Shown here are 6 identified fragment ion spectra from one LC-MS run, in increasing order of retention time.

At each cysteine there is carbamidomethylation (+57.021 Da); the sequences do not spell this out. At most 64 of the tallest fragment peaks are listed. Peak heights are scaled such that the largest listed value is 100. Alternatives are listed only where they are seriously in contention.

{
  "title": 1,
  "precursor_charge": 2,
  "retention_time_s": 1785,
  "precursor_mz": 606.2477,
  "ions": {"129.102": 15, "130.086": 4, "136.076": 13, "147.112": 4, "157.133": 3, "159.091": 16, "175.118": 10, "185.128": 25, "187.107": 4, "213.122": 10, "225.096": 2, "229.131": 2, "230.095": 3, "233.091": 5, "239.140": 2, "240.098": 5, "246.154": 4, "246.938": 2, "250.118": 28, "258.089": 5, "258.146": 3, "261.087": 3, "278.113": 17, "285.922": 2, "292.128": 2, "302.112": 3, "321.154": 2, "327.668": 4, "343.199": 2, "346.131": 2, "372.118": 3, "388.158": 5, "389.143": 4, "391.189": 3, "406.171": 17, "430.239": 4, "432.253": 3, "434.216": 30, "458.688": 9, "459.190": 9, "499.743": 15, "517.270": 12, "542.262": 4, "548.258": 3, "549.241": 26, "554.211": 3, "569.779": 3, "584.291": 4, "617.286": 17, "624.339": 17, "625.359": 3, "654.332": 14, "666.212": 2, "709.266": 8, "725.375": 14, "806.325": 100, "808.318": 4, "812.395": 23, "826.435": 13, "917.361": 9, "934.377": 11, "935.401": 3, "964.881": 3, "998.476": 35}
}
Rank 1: NYQPCN[+0.9840]GMAR
Certainty: near certain, 99%
Chemical formula: C48H74N16O17S2 | Mass error: -4.2 ppm | From protein: Deoxyribonuclease-2-alpha (DNASE2, O00115)
Peak assignments:
m/z 175.12: y1 +R
m/z 246.15: y2 +A
m/z 434.22: y4 +GM
m/z 549.24: y5 +N[+0.9840]
m/z 709.27: y6 +C
m/z 806.33: y7 +P
m/z 934.38: y8 +Q
m/z 278.11: b2 +NY
m/z 406.17: b3 +Q
m/z 229.13: y2-NH3
m/z 917.36: y8-NH3
m/z 459.19: y8-NH3++
m/z 261.09: b2-NH3
m/z 388.16: b3-H2O
m/z 389.14: b3-NH3
m/z 250.12: a2
m/z 230.10: int PC-CO
m/z 258.09: int PC
m/z 292.13: int YQ
m/z 136.08: Y immonium

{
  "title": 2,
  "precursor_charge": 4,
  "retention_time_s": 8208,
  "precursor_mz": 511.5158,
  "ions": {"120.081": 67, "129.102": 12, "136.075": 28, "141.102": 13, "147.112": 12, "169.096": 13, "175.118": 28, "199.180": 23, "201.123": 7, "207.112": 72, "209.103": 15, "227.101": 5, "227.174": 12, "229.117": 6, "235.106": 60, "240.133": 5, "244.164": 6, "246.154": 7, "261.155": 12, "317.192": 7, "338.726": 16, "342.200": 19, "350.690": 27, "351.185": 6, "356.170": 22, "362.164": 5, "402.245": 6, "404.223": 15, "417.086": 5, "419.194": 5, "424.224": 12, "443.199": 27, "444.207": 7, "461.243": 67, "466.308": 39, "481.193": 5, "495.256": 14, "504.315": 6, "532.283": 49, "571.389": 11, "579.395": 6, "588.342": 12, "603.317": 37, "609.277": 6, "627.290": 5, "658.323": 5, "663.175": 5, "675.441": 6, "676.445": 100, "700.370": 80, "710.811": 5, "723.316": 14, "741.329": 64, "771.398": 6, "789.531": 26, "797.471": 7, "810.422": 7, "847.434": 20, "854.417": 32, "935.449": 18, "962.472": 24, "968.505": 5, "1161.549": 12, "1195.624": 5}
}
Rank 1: AHFSPSNIILDFPAAGSAAR isolated at M+1
Certainty: very likely, 90%
Chemical formula: C92H140N26O27 | From protein: Sulfhydryl oxidase 1 (QSOX1, O00391)
Peak assignments:
m/z 175.12: y1 +R
m/z 246.15: y2 +A
m/z 317.19: y3 +A
m/z 404.22: y4 +S
m/z 461.24: y5 +G
m/z 532.28: y6 +A
m/z 603.32: y7 +A
m/z 700.37: y8 +P
m/z 350.69: y8++
m/z 847.43: y9 +F
m/z 424.22: y9++
m/z 962.47: y10 +D
m/z 209.10: b2 +AH
m/z 356.17: b3 +F
m/z 443.20: b4 +S
m/z 627.29: b6 +PS
m/z 741.33: b7 +N
m/z 854.42: b8 +I
m/z 1195.62: b11 +ILD
m/z 609.28: b6-H2O
m/z 723.32: b7-H2O
m/z 362.16: b7-H2O++
m/z 419.19: b8-NH3++
m/z 141.10: int PA-CO
m/z 169.10: int PA
m/z 199.18: int II-CO
m/z 201.12: int LD-CO
m/z 207.11: int FS-CO
m/z 227.17: int II
m/z 229.12: int LD
m/z 235.11: int FS
m/z 240.13: int PAA
m/z 342.20: int ILD
m/z 120.08: F immonium

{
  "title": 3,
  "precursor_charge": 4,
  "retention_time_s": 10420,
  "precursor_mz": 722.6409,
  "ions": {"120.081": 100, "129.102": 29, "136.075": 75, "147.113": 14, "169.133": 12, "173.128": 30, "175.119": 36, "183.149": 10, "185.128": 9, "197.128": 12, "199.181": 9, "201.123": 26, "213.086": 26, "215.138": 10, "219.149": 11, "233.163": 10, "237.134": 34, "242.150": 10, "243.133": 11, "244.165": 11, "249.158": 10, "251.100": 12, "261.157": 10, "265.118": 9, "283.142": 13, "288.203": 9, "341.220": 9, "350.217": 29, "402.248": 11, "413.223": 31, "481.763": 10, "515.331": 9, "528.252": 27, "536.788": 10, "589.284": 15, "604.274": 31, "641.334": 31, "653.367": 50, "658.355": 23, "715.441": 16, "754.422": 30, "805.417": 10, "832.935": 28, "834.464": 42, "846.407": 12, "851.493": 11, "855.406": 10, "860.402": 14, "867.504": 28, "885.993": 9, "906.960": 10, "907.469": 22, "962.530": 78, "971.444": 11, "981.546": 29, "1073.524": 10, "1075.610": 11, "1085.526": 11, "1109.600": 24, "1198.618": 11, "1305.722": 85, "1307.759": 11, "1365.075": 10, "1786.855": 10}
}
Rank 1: VHIIEELQIFSSGQPVQNLLLDTHR isolated at M+1
Certainty: very likely, 90%
Chemical formula: C129H208N36O39 | From protein: Semaphorin-4B (SEMA4B, Q9NPR2)
Peak assignments:
m/z 175.12: y1 +R
m/z 413.22: y3 +TH
m/z 528.25: y4 +D
m/z 641.33: y5 +L
m/z 754.42: y6 +L
m/z 867.50: y7 +L
m/z 981.55: y8 +N
m/z 1109.60: y9 +Q
m/z 1305.72: y11 +PV
m/z 653.37: y11++
m/z 832.94: y15++
m/z 237.13: b2 +VH
m/z 350.22: b3 +I
m/z 834.46: b7
m/z 962.53: b8 +Q
m/z 481.76: b8++
m/z 1075.61: b9 +I
m/z 169.13: int PV-CO
m/z 197.13: int PV
m/z 215.14: int IE-CO
m/z 233.16: int IF-CO
m/z 242.15: int LQ
m/z 243.13: int IE
m/z 261.16: int IF
m/z 120.08: F immonium

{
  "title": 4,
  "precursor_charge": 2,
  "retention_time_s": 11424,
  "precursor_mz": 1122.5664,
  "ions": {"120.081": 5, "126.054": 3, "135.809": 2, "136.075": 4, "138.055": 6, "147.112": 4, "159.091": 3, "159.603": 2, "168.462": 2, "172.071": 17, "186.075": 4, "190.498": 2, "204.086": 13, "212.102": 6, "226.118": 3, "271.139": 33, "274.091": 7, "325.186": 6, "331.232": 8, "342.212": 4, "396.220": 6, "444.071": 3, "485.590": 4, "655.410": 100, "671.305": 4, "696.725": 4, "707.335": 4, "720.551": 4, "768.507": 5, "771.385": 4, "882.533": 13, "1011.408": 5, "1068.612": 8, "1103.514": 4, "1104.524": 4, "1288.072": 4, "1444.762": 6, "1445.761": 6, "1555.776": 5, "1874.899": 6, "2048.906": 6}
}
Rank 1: GNVVDWQNDFWNIPNLALK isolated at M+1
Certainty: very likely, 90%
Chemical formula: C104H151N27O29 | From protein: Adhesion G-protein coupled receptor G6 (ADGRG6, Q86SQ4)
Peak assignments:
m/z 147.11: y1 +K
m/z 331.23: y3 +AL
m/z 655.41: y6 +PNL
m/z 882.53: y8 +NI
m/z 1068.61: y9 +W
m/z 1444.76: y12 +NDF
m/z 172.07: b2 +GN
m/z 271.14: b3 +V
m/z 671.31: b6 +VDW
m/z 1555.78: y13-NH3
m/z 1011.41: b9-NH3
m/z 212.10: int PN
m/z 325.19: int NIP
m/z 396.22: int PNLA
m/z 120.08: F immonium
m/z 159.09: W immonium
m/z 1445.76: y12 M+1

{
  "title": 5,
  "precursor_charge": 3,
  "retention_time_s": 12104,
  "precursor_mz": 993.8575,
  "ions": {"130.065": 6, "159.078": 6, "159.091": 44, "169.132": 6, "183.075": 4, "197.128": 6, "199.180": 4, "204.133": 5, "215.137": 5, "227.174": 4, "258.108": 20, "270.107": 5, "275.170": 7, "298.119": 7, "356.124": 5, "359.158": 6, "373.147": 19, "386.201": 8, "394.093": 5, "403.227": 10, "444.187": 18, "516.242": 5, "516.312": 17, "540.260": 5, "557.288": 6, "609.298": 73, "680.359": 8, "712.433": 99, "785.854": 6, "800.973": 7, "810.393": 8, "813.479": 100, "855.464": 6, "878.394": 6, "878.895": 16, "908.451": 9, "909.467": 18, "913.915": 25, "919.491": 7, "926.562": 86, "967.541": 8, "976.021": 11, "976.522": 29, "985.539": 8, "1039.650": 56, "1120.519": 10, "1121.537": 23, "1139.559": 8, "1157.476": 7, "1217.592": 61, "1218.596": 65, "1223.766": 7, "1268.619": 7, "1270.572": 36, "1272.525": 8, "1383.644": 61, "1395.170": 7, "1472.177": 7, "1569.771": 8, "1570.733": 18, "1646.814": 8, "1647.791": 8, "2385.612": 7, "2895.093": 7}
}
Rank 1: DSSTWTVDHQLLWGEALLITPVLQAGK isolated at M+1
Certainty: very likely, 90%
Chemical formula: C136H212N34O41 | From protein: Lysosomal alpha-glucosidase (GAA, P10253)
Peak assignments:
m/z 204.13: y2 +GK
m/z 275.17: y3 +A
m/z 403.23: y4 +Q
m/z 516.31: y5 +L
m/z 712.43: y7 +PV
m/z 813.48: y8 +T
m/z 926.56: y9 +I
m/z 1039.65: y10 +L
m/z 1223.77: y12 +AL
m/z 1157.48: b10
m/z 1270.57: b11 +L
m/z 1383.64: b12 +L
m/z 878.39: b15++ +WGE
m/z 913.92: b16++ +A
m/z 386.20: y4-NH3
m/z 169.13: int PV-CO
m/z 197.13: int PV
m/z 199.18: int LL-CO
m/z 215.14: int IT
m/z 227.17: int LL
m/z 258.11: int GEA
m/z 373.15: int WGE
m/z 444.19: int WGEA
m/z 159.09: W immonium
m/z 878.90: b15++ M+1

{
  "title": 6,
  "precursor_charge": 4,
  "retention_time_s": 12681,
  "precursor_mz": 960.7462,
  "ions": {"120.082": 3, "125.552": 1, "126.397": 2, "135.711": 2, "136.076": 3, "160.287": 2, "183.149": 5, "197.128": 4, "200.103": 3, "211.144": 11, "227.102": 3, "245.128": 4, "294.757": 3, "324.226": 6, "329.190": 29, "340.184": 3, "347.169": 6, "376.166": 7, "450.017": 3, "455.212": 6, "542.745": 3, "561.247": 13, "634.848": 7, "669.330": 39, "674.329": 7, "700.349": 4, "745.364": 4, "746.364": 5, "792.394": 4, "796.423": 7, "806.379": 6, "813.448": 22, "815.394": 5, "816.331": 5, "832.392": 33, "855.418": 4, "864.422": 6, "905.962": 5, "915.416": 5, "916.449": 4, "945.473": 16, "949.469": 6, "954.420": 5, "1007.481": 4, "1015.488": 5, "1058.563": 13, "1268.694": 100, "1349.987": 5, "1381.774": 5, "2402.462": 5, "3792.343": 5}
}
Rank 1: QLESNKIPELDMTEVVAPFMANIPLLLYPQDGPR isolated at M+1
Certainty: very likely, 85%
Alternatives: none of these - long shot, 15%
Chemical formula: C173H276N42O52S2 | From protein: Prosaposin (PSAP, P07602)
Peak assignments:
m/z 329.19: y3 +GPR
m/z 669.33: y6 +PQD
m/z 832.39: y7 +Y
m/z 945.47: y8 +L
m/z 1058.56: y9 +L
m/z 1268.69: y11 +PL
m/z 634.85: y11++
m/z 1381.77: y12 +I
m/z 700.35: b6
m/z 813.45: b7 +I
m/z 864.42: b15++
m/z 949.47: b17++ +VA
m/z 796.42: b7-NH3
m/z 806.38: b14-NH3++
m/z 855.42: b15-H2O++
m/z 183.15: int IP-CO
m/z 211.14: int IP
m/z 227.10: int PE
m/z 245.13: int PF
m/z 324.23: int IPL
m/z 340.18: int IPE
m/z 376.17: int PFM
m/z 455.21: int PELD
m/z 561.25: int PFMAN
m/z 674.33: int PFMANI
m/z 120.08: F immonium
m/z 136.08: Y immonium

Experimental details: Derived from Homo sapiens. The study compares the secreted proteins (secretome) of parental MDA-MB-231 breast cancer cells and a bone-tropic subclone (1833). Both were grown under normoxia or hypoxia for 24 h. Conditioned media were analysed by label-free proteomics (two repeats) and by SILAC with standard and reverse labelling (two repeats). Conditions of this sample: material: conditioned medium (secretome); treatment: normoxia (21% oxygen); time: 24 h; medium: serum-free DMEM; method: SILAC (heavy R10/K8 and light R0/K0, mixed 1:1); silac mix: bone tropic heavy, parental light. Digestion enzyme: trypsin. Method used for fragmentation: HCD.